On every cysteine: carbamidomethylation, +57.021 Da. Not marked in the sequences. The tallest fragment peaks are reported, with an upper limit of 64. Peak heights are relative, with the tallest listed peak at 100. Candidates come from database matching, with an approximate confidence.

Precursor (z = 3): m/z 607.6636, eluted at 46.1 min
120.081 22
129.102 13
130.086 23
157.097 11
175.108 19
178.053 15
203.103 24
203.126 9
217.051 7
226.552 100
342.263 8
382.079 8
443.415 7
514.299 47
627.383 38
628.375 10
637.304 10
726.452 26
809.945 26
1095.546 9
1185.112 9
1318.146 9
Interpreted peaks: 514.30 = y6 | 627.38 = y7 +I | 726.45 = y8 +V | 809.95 = y17^2 | 203.10 = b2 +TT | 129.10 = y1-H2O | 130.09 = y1-NH3 | 175.11 = a2 | 157.10 = internal-GV | 120.08 = imm F
Best match: TTGFSTKADSVVIGGPGVK - low, 60% or something else - low, 40%
Precursor neutral mass: 1819.969 Da

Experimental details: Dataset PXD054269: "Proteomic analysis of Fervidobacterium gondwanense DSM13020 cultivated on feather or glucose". Sample from Fervidobacterium gondwanense DSM 13020. Sample details: strain: DSM 13020; genome: CP126501. The protease used was trypsin. The data come from Orbitrap Exploris 480.